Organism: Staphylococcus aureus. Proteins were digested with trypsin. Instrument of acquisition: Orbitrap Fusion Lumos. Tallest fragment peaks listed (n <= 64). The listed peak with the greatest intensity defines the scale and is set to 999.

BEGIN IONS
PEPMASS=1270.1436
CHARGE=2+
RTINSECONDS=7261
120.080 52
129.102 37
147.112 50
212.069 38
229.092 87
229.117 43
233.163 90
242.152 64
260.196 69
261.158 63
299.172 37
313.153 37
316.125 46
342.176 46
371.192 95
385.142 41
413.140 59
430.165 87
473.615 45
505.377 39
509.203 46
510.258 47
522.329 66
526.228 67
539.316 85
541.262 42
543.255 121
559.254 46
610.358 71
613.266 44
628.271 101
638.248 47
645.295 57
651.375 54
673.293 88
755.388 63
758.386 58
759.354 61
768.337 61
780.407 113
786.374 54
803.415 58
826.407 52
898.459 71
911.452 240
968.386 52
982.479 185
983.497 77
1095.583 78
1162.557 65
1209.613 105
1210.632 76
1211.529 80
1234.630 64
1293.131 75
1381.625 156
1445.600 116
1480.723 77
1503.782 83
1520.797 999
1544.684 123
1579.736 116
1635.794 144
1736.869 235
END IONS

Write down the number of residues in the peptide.
A total of 22 residues.

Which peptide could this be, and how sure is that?
#1 FISNNNITDPTLNLAMEEYVLK	0.99

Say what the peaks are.
y13 = 1520.797; y7 = 911.452; y15 = 1736.869; y8 = 982.479; y6 = 780.407; y10 = 1209.613; a2 = 233.163; b6-NH3 = 673.293; internal NN = 229.092; internal SNNN = 430.165; internal PTLNL = 539.316; y13-NH3 = 1503.782; y9 = 1095.583; internal PTLNLA = 610.358; y2 = 260.196; y4 = 522.329; b2 = 261.158; b7 = 803.415; b7-NH3 = 786.374; y5 = 651.375; imm. F = 120.080; y1 = 147.112; internal SNN = 316.125; b5-NH3 = 559.254; internal NNI = 342.176; internal NLA = 299.172; y1-H2O = 129.102

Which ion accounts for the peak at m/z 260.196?
m/z 260.196 is assigned as y2, that is, the last 2 residues (LK), charge 1+.

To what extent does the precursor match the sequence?
Theoretical m/z = 1270.1411, thus error = +2.0 ppm.